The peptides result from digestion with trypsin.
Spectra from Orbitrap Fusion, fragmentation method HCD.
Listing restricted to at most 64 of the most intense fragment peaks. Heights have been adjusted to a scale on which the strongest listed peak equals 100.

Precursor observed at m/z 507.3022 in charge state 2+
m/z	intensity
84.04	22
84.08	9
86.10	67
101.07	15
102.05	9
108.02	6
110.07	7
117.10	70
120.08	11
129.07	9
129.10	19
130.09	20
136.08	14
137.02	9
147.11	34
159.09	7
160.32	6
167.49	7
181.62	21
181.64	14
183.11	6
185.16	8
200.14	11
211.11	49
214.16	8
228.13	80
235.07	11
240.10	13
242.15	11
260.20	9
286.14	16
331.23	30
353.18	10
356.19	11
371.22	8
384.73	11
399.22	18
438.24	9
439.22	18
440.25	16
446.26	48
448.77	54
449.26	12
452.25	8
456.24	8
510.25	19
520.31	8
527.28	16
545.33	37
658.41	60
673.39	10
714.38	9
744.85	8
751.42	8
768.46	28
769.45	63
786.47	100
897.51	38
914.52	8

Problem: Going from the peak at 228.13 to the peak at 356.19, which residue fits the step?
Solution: Observed 128.06, residue mass 128.06, matched to glutamine (Q).

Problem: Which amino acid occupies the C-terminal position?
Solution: Lysine (K)

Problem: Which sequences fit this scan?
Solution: VQQLVDAIK
Assignment confidence: 0.99

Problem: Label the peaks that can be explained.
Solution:
| m/z | ion |
|---|---|
| 84.04 | Q-17 immonium |
| 84.08 | K-17 immonium |
| 86.10 | L/I immonium |
| 101.07 | Q immonium |
| 129.10 | y1-18 |
| 130.09 | y1-17 |
| 147.11 | y1 |
| 200.14 | a2 |
| 211.11 | b2-17 |
| 214.16 | QL-28 internal |
| 228.13 | b2 |
| 242.15 | QL internal |
| 260.20 | y2 |
| 286.14 | VDA internal |
| 331.23 | y3 |
| 356.19 | b3 |
| 384.73 | y7-18^2+ |
| 399.22 | LVDA internal |
| 446.26 | y4 |
| 448.77 | y8-18^2+ |
| 449.26 | y8-17^2+ |
| 452.25 | b4-17 |
| 456.24 | QLVD internal |
| 545.33 | y5 |
| 658.41 | y6 |
| 768.46 | y7-18 |
| 769.45 | y7-17 |
| 786.47 | y7 |
| 897.51 | y8-17 |

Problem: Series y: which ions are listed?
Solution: y1, y2, y3, y4, y5, y6 and y7.